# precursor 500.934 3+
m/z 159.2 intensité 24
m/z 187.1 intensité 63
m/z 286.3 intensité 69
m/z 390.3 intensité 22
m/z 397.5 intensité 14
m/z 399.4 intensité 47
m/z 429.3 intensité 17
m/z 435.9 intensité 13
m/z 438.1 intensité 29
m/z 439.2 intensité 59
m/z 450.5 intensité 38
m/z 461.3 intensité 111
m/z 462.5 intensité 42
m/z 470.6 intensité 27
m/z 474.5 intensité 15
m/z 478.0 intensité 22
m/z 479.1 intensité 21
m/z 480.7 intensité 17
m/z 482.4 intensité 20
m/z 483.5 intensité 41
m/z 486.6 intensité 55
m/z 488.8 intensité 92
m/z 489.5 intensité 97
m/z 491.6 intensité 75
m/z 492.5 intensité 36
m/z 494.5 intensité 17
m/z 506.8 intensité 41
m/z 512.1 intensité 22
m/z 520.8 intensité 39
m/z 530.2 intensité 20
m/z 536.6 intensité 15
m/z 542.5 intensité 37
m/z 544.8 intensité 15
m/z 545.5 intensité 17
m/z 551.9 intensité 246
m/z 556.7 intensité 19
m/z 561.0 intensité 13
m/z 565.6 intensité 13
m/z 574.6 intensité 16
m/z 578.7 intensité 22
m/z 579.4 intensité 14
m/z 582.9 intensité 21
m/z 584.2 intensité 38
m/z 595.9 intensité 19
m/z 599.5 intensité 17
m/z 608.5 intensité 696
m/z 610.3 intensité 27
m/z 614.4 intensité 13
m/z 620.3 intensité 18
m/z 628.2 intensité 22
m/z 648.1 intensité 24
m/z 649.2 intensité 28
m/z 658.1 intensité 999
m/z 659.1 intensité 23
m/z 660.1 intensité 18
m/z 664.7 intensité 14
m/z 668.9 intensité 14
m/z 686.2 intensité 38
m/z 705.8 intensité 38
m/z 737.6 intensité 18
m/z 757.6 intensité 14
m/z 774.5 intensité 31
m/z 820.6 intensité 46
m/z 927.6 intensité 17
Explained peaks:
  390.3 y3+
  461.3 y4+
  438.1 y7++
  551.9 y9++
  608.5 y10++
  658.1 y11++
  187.1 b2+
  286.3 b3+
  399.4 b4+
  520.8 b9++
  462.5 y4+ isotope
Candidate: GEVLLDHYIAGWK, probability 99%
Modifications: none | Molecular formula: C71H105N17O19 | Monoisotopic mass: 1499.7773 Da | Explained intensity: 62% | Cleavages seen: 6 of 12 | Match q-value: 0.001 | Source protein: Ceramide-1-phosphate transfer protein (Cptp, Q8BS40) | Protein positions: 25-37

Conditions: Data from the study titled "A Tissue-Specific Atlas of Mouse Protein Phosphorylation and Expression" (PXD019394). The sample under study is from Mus musculus. Experimental condition: run type: fraction series; material: brain; extract: whole proteome, in-gel tryptic digest; fraction: 11. Digestion of the proteins employed trypsin. Fragmentation by CID; spectra measured on LTQ Orbitrap. Low-resolution MS/MS; allow 0.5 m/z on fragment masses.